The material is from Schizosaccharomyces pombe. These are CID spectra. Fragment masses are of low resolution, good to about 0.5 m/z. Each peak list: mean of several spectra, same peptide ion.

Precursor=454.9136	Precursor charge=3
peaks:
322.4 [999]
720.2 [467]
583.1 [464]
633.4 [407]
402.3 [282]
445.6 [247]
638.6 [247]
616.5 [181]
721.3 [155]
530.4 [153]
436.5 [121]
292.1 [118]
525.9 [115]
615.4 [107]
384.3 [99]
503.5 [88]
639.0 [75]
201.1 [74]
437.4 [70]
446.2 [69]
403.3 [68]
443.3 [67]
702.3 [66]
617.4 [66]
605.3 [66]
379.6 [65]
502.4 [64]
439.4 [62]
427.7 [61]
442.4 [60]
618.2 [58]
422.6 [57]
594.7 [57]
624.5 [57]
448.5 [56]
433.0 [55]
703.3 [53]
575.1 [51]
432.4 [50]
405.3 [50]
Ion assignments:
402.3 → y4
530.4 → y5 +K
322.4 → y6++ +I
525.9 → y9++ +YED
583.1 → y10++ +N
633.4 → y11++ +T
605.3 → b5
720.2 → b6 +D
384.3 → y4-H2O
702.3 → b6-H2O
403.3 → y4 13C
721.3 → b6 13C
Proposed peptide: PTNYEDIKAAIK, 0.99
Molecular formula: C61H99N15O20 | Monoisotopic mass: 1361.7191 Da | Matched intensity: 58% | Order taken from the database: Y4-E5, A9-K12